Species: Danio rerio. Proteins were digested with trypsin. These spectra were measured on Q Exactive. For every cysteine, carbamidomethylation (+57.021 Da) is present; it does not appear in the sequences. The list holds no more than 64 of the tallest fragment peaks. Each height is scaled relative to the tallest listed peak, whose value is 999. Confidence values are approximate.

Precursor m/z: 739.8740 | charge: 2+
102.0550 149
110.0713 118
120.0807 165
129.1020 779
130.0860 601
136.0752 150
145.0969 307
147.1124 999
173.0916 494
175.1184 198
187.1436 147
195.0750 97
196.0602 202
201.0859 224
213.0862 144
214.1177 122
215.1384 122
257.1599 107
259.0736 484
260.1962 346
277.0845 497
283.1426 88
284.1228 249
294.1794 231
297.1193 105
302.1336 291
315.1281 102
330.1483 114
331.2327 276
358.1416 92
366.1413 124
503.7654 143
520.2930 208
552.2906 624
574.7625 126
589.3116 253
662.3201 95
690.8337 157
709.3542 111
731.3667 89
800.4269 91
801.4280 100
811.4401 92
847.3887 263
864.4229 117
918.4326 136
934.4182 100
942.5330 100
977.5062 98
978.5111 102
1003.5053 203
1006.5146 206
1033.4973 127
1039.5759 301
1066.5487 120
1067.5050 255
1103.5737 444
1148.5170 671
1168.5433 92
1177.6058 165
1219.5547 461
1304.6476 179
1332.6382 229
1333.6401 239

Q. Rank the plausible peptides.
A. TAEPSREYVDALK (0.90)

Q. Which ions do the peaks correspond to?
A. 147.1124 (y(1)); 260.1962 (y(2)); 331.2327 (y(3)); 589.3116 (y(10)²⁺); 173.0916 (b(2)); 302.1336 (b(3)); 934.4182 (b(8)); 1033.4973 (b(9)); 1148.5170 (b(10)); 574.7625 (b(10)²⁺); 1219.5547 (b(11)); 1332.6382 (b(12)); 129.1020 (y(1)-H2O); 130.0860 (y(1)-NH3); 284.1228 (b(3)-H2O); 145.0969 (a(2)); 1304.6476 (a(12)); 731.3667 (precursor-NH3²⁺); 201.0859 (int. AE); 102.0550 (imm. E); 136.0752 (imm. Y); 1333.6401 (b(12) M+1)

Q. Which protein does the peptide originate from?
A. Uncharacterized protein wu:fc22b06 (wu:fc22b06, A0AC58IHX6), residues 450 to 462.

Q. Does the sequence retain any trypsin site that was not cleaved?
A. It contains 1, located after R6.

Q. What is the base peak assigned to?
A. The ion observed at m/z 147.1124 is y(1). It represents the last residue (K), charge 1+.